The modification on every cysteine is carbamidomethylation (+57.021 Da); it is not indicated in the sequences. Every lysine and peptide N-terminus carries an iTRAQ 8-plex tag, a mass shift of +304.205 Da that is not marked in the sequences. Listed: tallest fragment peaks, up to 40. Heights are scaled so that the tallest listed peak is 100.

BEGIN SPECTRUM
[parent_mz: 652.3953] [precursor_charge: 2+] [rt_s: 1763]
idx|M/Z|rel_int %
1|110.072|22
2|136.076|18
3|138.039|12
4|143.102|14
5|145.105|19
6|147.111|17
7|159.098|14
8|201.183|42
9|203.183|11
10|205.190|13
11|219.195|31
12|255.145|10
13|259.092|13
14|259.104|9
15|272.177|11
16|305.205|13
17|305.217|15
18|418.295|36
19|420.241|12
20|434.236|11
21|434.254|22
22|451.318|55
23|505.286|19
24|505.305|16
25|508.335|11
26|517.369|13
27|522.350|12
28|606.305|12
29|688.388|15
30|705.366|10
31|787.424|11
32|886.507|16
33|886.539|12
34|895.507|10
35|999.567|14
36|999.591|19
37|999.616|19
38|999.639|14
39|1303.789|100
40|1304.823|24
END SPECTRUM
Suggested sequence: LVVVVMSPR, very likely, 90%
Mods: only the fixed ones | Precursor mass error: -18.4 ppm | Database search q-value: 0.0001 | Precursor neutral mass: 1302.776 Da | Stretches of unproven order: V4-S7, P8-R9
Marked peaks: 255.15 -> y2-17, 272.18 -> y2, 305.22 -> intact tag, 418.30 -> b1, 517.37 -> b2, 688.39 -> y6, 886.51 -> y8

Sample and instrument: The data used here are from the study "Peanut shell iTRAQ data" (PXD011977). The sample derives from Arachis hypogaea. Experimental condition: run type: fraction series; material: shell; extract: high-pH reversed-phase peptide fraction; itraq channels: mixed treatment conditions. Protein cleavage by trypsin. Recorded on TripleTOF 5600.